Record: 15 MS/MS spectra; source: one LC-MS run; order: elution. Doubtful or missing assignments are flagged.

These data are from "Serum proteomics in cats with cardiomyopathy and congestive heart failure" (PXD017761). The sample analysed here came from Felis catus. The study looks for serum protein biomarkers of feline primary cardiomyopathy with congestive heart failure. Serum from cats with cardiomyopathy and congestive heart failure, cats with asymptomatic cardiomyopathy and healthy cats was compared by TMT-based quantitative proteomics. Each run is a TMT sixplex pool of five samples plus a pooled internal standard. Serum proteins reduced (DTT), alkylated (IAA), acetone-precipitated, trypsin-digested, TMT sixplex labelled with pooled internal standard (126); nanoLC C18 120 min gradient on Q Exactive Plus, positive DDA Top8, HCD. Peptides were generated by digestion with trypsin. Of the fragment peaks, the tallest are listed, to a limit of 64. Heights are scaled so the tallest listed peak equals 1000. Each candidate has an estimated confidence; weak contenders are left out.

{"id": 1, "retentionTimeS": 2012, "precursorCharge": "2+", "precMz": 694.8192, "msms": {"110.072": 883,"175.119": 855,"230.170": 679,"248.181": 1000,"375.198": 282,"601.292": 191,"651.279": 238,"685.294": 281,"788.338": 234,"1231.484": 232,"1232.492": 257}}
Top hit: (+229.16)-C(+57.02)C(+57.02)THPEAER (good, 85%)
Matched peaks: 110.072 -> immonium H, 175.119 -> y_1, 230.170 -> whole tag, 375.198 -> y_3, 601.292 -> y_5, 651.279 -> b_3, 788.338 -> b_4

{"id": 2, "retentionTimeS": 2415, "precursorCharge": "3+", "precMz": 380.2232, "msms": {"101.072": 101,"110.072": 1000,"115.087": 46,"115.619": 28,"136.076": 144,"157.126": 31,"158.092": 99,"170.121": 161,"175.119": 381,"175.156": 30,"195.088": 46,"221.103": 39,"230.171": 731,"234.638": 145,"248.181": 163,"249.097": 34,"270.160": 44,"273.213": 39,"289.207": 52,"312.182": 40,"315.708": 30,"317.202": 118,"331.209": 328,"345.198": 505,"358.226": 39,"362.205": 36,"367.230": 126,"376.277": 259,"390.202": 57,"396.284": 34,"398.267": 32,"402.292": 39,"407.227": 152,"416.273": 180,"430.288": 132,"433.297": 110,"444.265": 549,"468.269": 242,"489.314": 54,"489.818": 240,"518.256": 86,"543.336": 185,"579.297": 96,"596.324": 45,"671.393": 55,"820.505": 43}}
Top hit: (+229.16)-DVVQHGVR (firm, 99%)
Matched peaks: 101.072 -> immonium Q, 110.072 -> immonium H, 158.092 -> y_1-NH3, 175.119 -> y_1, 195.088 -> internal HG, 230.171 -> whole tag, 234.638 -> y_4++, 317.202 -> a_1, 331.209 -> y_3, 345.198 -> b_1, 416.273 -> a_2, 444.265 -> b_2, 468.269 -> y_4, 543.336 -> b_3, 579.297 -> y_5-NH3, 596.324 -> y_5, 671.393 -> b_4

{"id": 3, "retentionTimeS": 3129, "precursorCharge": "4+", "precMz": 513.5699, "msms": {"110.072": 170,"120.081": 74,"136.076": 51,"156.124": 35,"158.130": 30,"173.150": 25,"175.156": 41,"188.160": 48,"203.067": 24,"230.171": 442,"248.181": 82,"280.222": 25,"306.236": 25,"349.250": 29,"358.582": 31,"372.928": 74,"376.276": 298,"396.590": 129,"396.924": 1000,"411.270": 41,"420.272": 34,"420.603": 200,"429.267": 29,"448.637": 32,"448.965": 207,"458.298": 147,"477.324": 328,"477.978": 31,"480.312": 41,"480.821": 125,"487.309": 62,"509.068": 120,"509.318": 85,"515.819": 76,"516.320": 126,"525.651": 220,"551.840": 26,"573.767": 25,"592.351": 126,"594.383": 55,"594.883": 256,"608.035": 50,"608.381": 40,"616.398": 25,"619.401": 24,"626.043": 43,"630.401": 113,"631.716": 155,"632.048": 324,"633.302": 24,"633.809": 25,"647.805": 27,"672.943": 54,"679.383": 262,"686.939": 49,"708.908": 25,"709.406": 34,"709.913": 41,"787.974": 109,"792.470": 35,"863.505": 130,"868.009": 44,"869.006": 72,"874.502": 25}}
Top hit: (+229.16)-K(+229.16)K(+229.16)EDALSDTK(+229.16) (firm, 99%)
Matched peaks: 203.067 -> internal SD, 230.171 -> whole tag, 358.582 -> b_3+++, 376.276 -> y_1, 396.924 -> b_4+++, 420.603 -> b_5+++, 458.298 -> b_6+++, 477.324 -> y_2, 487.309 -> b_7+++, 509.068 -> p-H2O++++, 509.318 -> p-H2O++++ iso1, 525.651 -> b_8+++, 592.351 -> y_3, 594.883 -> b_4++, 630.401 -> b_5++, 679.383 -> y_4, 686.939 -> b_6++, 787.974 -> b_8++, 792.470 -> y_5, 863.505 -> y_6

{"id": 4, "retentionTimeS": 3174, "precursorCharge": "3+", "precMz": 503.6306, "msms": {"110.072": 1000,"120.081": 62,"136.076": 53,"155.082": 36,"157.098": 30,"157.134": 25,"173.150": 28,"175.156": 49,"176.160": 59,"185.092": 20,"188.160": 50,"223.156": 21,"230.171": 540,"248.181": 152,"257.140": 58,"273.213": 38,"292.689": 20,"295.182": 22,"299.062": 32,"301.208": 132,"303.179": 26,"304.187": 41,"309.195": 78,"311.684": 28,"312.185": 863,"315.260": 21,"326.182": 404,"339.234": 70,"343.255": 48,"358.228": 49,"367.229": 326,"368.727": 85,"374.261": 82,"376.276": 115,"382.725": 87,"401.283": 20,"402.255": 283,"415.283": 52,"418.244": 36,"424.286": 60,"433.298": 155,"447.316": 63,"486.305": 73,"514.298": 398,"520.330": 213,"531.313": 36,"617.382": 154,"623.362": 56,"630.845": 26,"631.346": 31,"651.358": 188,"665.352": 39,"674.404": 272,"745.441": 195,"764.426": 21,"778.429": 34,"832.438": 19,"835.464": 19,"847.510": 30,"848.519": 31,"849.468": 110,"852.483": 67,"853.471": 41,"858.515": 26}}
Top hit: (+229.16)-HFHLAGPSGK(+229.16) (firm, 99%)
Matched peaks: 110.072 -> immonium H, 120.081 -> immonium F, 155.082 -> internal GP, 157.098 -> internal PS-CO, 185.092 -> internal PS, 230.171 -> whole tag, 309.195 -> y_4++, 326.182 -> b_3++, 339.234 -> a_1, 367.229 -> b_1, 376.276 -> y_1, 382.725 -> b_4++, 418.244 -> b_5++, 433.298 -> y_2, 486.305 -> a_2, 514.298 -> b_2, 520.330 -> y_3, 617.382 -> y_4, 623.362 -> a_3, 651.358 -> b_3, 674.404 -> y_5, 745.441 -> y_6

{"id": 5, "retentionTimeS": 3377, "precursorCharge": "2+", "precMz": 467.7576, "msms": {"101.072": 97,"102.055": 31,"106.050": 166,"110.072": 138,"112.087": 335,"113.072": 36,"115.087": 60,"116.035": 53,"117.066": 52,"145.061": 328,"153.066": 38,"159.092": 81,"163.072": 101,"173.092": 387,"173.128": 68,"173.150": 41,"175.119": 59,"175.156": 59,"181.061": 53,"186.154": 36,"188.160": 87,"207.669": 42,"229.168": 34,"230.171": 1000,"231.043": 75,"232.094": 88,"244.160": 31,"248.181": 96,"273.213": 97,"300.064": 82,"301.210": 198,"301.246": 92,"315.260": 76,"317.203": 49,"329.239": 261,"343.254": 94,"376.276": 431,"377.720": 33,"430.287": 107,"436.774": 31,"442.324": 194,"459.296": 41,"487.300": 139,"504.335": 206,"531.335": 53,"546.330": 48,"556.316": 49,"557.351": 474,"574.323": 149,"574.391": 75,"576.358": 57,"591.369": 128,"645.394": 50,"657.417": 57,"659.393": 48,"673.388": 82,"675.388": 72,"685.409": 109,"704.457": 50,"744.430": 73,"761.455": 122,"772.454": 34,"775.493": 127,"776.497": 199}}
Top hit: (+229.16)-VIDQSGS (firm, 99%)
Matched peaks: 101.072 -> immonium Q, 106.050 -> y_1, 145.061 -> y_2-H2O, 163.072 -> y_2, 230.171 -> whole tag, 232.094 -> y_3-H2O, 301.246 -> a_1, 329.239 -> b_1, 442.324 -> b_2, 557.351 -> b_3, 657.417 -> a_4, 685.409 -> b_4

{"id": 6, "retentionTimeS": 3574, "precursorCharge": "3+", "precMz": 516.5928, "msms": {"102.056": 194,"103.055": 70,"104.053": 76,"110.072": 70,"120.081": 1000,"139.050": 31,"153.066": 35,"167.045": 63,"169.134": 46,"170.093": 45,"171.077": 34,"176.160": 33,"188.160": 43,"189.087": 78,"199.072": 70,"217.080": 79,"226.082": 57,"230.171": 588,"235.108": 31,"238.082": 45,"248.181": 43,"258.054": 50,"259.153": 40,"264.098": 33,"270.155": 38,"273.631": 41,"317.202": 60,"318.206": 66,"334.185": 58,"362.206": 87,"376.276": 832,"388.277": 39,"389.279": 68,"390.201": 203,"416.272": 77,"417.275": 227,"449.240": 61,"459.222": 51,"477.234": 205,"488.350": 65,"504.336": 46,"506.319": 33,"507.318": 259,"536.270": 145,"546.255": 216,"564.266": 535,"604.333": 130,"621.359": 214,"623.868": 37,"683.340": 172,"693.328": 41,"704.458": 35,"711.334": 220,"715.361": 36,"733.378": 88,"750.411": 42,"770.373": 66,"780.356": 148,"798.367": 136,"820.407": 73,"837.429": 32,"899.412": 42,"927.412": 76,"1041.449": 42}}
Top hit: (+229.16)-C(+57.02)SSFSENMK(+229.16) (firm, 99%)
Matched peaks: 102.056 -> immonium E, 104.053 -> immonium M, 120.081 -> immonium F, 189.087 -> internal SE-CO, 199.072 -> internal SE-H2O, 217.080 -> internal SE, 230.171 -> whole tag, 235.108 -> internal SF, 362.206 -> a_1, 376.276 -> y_1, 390.201 -> b_1, 449.240 -> a_2, 459.222 -> b_2-H2O, 477.234 -> b_2, 507.318 -> y_2, 536.270 -> y_7++, 546.255 -> b_3-H2O, 564.266 -> b_3, 604.333 -> y_3-NH3, 621.359 -> y_3, 683.340 -> a_4, 693.328 -> b_4-H2O, 711.334 -> b_4, 733.378 -> y_4-NH3, 770.373 -> a_5, 780.356 -> b_5-H2O, 798.367 -> b_5, 820.407 -> y_5-NH3, 837.429 -> y_5, 899.412 -> a_6, 927.412 -> b_6, 1041.449 -> b_7

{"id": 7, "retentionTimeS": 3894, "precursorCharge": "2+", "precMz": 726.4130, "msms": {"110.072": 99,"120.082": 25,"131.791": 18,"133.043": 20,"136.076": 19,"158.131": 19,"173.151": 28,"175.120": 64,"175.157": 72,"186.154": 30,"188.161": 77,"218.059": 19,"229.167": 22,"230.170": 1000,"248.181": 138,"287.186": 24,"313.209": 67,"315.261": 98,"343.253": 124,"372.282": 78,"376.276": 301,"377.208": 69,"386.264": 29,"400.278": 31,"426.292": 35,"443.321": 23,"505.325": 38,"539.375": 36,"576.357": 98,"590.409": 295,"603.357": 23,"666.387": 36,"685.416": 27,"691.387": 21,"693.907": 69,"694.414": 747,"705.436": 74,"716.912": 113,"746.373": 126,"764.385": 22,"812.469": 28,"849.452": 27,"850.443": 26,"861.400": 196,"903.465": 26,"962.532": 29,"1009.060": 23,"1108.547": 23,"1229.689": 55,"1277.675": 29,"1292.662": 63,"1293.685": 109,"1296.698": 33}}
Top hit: (+229.16)-M(+15.99)ILASDAEK(+229.16) (good, 90%)
Matched peaks: 230.170 -> whole tag, 376.276 -> y_1, 377.208 -> b_1, 426.292 -> b_2-CH4SO, 505.325 -> y_2, 539.375 -> b_3-CH4SO, 576.357 -> y_3, 691.387 -> y_4, 694.414 -> p-CH4SO++, 812.469 -> b_6-CH4SO, 849.452 -> y_6, 962.532 -> y_7

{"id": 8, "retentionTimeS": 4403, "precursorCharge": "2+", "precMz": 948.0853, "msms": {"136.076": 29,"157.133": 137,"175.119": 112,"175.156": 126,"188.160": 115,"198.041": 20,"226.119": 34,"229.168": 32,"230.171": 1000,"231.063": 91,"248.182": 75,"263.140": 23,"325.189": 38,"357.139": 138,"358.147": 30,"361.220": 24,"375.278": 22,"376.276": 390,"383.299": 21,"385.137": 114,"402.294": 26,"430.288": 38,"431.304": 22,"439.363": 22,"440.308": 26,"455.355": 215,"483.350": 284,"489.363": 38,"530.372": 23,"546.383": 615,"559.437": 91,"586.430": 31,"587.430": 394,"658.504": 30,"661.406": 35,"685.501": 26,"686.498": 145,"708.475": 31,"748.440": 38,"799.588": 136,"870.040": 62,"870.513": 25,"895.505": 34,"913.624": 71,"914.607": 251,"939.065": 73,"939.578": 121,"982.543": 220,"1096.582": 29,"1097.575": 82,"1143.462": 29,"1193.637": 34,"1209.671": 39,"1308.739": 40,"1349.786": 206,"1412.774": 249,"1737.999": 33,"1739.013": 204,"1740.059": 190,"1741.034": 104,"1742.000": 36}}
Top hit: (+229.16)-K(+229.16)VLNSFSDGLK(+229.16) (firm, 99%)
Matched peaks: 230.171 -> whole tag, 376.276 -> y_1, 489.363 -> y_2, 546.383 -> y_3, 559.437 -> a_1, 587.430 -> b_1, 658.504 -> a_2, 661.406 -> y_4, 686.498 -> b_2, 748.440 -> y_5, 799.588 -> b_3, 895.505 -> y_6, 913.624 -> b_4, 939.578 -> p-NH3++, 982.543 -> y_7, 1096.582 -> y_8, 1209.671 -> y_9, 1308.739 -> y_10, 1349.786 -> b_8

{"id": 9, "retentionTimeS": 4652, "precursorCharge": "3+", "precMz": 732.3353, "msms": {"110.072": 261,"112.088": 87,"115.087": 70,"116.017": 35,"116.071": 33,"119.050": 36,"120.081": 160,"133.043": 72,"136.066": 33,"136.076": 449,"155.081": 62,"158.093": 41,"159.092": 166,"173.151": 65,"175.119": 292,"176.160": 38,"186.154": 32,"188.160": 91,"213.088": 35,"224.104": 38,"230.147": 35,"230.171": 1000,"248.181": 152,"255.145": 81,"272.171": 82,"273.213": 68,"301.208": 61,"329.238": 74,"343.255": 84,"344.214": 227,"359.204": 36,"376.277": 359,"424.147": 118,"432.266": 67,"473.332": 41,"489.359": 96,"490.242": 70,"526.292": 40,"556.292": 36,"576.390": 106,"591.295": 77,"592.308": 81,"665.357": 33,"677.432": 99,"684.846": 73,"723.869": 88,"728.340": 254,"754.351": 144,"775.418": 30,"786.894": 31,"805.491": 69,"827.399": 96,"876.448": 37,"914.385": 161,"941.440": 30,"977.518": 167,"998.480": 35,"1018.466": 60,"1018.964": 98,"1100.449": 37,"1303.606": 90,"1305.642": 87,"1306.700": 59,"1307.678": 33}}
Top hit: (+229.16)-NPDGDVNGPWC(+57.02)YTMSPR (firm, 99%)
Matched peaks: 112.088 -> immonium R-NH3, 133.043 -> immonium C(cam), 136.076 -> immonium Y, 158.093 -> y_1-NH3, 159.092 -> immonium W, 175.119 -> y_1, 230.171 -> whole tag, 255.145 -> y_2-NH3, 272.171 -> y_2, 344.214 -> b_1, 359.204 -> y_3, 490.242 -> y_4, 556.292 -> b_3, 591.295 -> y_5, 728.340 -> b_5, 754.351 -> y_6, 827.399 -> b_6, 914.385 -> y_7, 941.440 -> b_7, 998.480 -> b_8, 1100.449 -> y_8

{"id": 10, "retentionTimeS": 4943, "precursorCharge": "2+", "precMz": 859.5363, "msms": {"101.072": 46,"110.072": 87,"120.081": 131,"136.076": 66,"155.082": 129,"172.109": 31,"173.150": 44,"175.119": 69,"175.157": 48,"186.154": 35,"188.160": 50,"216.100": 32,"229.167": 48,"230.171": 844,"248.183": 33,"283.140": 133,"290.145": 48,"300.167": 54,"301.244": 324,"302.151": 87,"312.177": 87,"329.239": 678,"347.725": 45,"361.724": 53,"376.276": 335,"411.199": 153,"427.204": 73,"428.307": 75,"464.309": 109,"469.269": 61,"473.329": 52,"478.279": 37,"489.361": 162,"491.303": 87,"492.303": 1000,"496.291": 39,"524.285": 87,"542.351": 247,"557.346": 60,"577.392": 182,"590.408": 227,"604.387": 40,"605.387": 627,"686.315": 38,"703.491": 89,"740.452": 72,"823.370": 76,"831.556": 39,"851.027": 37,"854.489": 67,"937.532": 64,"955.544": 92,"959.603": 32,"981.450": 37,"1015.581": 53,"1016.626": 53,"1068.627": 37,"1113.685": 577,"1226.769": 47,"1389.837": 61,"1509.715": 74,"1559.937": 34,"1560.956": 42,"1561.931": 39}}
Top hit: (+229.16)-VPQFQVSLLTK(+229.16) (speculative, 25%)
Matched peaks: 101.072 -> immonium Q, 120.081 -> immonium F, 230.171 -> whole tag, 301.244 -> a_1, 329.239 -> b_1, 376.276 -> y_1, 590.408 -> y_3, 703.491 -> y_4, 851.027 -> p-NH3++, 1015.581 -> b_7, 1389.837 -> y_10
Apparently also in the isolation window: (+229.16)-VVNPTNTIPGFLNSAPSPDDRH [z=3] - 312.177 -> y_2, 427.204 -> y_3, 428.307 -> b_2, 542.351 -> b_3, 740.452 -> b_5, 823.370 -> y_7, 854.489 -> b_6, 955.544 -> b_7, 1068.627 -> b_8, 1509.715 -> y_14

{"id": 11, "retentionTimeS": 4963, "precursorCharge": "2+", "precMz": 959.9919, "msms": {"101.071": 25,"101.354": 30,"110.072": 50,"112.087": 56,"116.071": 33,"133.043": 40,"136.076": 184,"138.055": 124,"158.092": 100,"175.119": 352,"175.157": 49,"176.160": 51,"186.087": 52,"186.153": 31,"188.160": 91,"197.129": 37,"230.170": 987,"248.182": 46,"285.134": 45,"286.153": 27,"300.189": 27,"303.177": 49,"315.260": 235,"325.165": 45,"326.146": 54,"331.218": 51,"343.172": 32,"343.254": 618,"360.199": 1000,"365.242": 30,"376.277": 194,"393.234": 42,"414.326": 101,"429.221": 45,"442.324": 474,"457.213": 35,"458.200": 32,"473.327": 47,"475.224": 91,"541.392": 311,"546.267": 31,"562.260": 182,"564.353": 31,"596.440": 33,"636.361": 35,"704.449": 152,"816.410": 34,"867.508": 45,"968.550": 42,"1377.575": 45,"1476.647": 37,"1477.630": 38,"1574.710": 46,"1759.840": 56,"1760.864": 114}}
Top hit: unknown

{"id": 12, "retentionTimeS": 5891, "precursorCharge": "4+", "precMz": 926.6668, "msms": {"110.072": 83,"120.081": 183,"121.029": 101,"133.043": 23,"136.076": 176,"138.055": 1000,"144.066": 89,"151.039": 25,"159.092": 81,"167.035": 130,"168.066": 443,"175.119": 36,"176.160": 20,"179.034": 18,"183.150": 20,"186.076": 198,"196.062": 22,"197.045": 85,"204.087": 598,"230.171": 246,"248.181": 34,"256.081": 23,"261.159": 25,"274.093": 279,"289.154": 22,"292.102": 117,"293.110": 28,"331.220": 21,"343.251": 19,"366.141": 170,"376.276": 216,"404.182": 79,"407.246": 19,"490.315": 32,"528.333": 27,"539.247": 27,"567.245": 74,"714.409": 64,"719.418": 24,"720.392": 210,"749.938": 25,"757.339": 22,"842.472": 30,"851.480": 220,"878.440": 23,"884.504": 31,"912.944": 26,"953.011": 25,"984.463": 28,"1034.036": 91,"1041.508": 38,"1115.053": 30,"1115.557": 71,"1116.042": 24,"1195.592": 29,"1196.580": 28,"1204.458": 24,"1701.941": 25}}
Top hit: unknown

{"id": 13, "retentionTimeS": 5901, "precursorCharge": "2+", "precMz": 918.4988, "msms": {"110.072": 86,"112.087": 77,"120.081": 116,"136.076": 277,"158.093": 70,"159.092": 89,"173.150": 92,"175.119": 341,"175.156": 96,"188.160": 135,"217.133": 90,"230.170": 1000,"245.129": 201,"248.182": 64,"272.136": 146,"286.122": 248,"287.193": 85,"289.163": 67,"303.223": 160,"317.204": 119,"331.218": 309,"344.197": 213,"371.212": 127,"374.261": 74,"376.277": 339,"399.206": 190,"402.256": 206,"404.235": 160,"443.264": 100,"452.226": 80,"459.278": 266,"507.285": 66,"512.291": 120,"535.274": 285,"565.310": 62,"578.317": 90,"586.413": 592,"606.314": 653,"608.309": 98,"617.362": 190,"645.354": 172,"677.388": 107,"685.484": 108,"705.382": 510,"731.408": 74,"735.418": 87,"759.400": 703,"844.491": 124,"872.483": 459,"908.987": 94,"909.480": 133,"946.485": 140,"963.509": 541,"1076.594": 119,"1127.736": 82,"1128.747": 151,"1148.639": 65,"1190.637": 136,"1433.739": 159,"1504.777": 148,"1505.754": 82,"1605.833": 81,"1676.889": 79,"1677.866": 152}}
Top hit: unidentified

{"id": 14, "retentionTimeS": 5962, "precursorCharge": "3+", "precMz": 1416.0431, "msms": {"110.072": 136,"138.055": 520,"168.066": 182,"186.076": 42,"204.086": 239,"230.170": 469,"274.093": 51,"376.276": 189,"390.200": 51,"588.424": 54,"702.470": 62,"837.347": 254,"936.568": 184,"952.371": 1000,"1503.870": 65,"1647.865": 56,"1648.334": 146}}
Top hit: (+229.16)-C(+57.02)C(+57.02)ATDDPPAC(+57.02)YAHVFDEFK(+229.16)PLVEEPHNLVK(+229.16) (good, 90%)
Matched peaks: 110.072 -> immonium H, 230.170 -> whole tag, 376.276 -> y_1, 390.200 -> b_1, 588.424 -> y_3, 702.470 -> y_4, 837.347 -> b_5, 936.568 -> y_6, 952.371 -> b_6, 1503.870 -> y_11, 1647.865 -> y_24++

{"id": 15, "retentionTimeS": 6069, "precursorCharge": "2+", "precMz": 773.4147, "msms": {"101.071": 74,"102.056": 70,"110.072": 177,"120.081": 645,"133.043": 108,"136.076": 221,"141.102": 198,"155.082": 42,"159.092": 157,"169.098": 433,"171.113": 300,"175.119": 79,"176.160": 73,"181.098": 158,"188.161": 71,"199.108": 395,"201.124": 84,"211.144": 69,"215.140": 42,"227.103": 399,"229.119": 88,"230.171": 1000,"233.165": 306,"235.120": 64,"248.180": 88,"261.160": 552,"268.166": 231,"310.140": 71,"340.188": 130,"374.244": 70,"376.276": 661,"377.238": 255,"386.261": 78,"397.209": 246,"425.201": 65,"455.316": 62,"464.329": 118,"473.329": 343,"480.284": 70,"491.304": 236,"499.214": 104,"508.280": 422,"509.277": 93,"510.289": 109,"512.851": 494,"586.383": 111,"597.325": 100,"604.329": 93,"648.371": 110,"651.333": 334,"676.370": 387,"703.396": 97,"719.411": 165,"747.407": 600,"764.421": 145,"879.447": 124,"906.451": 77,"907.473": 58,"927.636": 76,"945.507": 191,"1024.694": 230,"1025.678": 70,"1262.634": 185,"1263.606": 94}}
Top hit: no confident match